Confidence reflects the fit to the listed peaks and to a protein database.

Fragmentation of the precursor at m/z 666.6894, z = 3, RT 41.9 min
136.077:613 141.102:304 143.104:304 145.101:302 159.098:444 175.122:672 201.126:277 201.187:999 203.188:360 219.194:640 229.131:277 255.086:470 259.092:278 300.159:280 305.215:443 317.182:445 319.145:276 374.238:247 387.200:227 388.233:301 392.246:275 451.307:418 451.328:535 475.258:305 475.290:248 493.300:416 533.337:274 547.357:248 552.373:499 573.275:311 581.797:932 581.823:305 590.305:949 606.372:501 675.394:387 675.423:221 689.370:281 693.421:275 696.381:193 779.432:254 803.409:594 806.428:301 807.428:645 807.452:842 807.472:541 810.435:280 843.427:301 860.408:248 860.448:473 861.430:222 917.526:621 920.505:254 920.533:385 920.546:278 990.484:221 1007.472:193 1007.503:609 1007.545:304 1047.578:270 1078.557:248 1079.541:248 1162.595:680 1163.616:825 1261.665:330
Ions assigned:
175.122: y(1) +R
159.098: y(3)++ +AA
388.233: y(4) +A
590.305: y(6) +MA
689.370: y(7) +V
803.409: y(8) +N
860.448: y(9) +G
1007.503: y(10) +F
1078.557: y(11) +A
392.246: b(1) +[iTRAQ8plex]-S
493.300: b(2) +T
606.372: b(3) +L
693.421: b(4) +S
807.452: b(5) +N
920.533: b(6) +L
229.131: y(2)-NH3
573.275: y(6)-NH3
843.427: y(9)-NH3
990.484: y(10)-NH3
475.290: b(2)-H2O
675.394: b(4)-H2O
305.215: intact tag
Ranked matches:
1. [iTRAQ8plex]-STLSNLAFGNVMAAAAR	very high, 99%
Monoisotopic mass: 1997.0671 Da
Error: -10.4 ppm
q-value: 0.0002
Measured neutral mass: 1997.046 Da

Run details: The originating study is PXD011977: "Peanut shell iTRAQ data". Species: Arachis hypogaea. Conditions of this sample: run type: fraction series; material: shell; extract: high-pH reversed-phase peptide fraction; itraq channels: mixed treatment conditions. Digestion protease: trypsin. For these measurements the instrument was TripleTOF 5600.